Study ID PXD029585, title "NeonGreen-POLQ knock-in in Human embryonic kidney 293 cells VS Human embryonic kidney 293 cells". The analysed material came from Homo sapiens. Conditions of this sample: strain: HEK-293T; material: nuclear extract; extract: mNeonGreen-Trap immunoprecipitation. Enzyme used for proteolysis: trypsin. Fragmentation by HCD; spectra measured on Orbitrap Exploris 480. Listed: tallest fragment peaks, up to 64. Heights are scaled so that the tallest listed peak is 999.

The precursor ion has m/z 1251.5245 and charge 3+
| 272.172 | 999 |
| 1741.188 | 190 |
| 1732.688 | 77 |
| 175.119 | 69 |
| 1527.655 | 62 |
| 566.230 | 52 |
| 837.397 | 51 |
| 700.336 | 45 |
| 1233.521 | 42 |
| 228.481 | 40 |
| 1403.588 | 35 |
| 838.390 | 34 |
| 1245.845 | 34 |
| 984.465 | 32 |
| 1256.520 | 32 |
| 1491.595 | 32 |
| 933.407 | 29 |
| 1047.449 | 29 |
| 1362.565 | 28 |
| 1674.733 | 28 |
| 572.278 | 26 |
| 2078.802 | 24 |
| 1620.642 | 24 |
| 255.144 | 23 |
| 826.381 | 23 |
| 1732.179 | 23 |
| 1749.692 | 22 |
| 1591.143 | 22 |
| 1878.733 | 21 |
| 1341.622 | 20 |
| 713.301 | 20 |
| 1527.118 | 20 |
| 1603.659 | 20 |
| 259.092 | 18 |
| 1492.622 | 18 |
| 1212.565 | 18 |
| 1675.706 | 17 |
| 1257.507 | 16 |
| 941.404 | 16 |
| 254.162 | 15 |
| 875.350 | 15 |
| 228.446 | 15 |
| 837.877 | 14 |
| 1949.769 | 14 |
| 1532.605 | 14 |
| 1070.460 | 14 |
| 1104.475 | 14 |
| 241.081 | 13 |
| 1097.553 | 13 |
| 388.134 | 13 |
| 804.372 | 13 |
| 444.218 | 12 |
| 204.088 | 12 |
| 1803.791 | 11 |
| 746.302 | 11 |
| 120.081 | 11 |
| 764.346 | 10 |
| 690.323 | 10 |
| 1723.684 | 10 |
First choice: SSVMRENENGEEEEEEAEFGEEDLFHQQGDPR
Posterior probability: 0.99
Close rivals: none
Modified residues: none
Molecular formula: C153H226N44O65S
Precursor mass error: +1.7 ppm
Explained intensity: 83%
Cleavages seen: 24 of 31
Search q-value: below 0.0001
Source protein: Lamin-B2 (LMNB2, Q03252)
Species: Homo sapiens
What each peak is: 120.081 (imm F) | 175.119 (y(1)) | 241.081 (internal EE-H2O) | 254.162 (y(2)-H2O) | 255.144 (y(2)-NH3) | 259.092 (internal EE) | 272.172 (y(2)) | 388.134 (internal EEE) | 444.218 (y(4)) | 572.278 (y(5)) | 690.323 (b(6)) | 700.336 (y(6)) | 746.302 (b(13)²⁺) | 764.346 (y(13)²⁺) | 804.372 (b(7)) | 837.397 (y(7)) | 837.877 (y(14)²⁺) | 875.350 (b(15)²⁺) | 933.407 (b(8)) | 984.465 (y(8)) | 1047.449 (b(9)) | 1097.553 (y(9)) | 1104.475 (b(10)) | 1212.565 (y(10)) | 1233.521 (b(11)) | 1245.845 (p-NH3³⁺) | 1341.622 (y(11)) | 1362.565 (b(12)) | 1491.595 (b(13)) | 1527.118 (b(26)²⁺) | 1591.143 (b(27)²⁺) | 1620.642 (b(14)) | 1674.733 (y(14)) | 1732.179 (b(30)-H2O²⁺) | 1732.688 (b(30)-H2O²⁺ isotope) | 1741.188 (b(30)²⁺) | 1749.692 (b(15)) | 1803.791 (y(15)) | 1878.733 (b(16)) | 1949.769 (b(17)) | 2078.802 (b(18))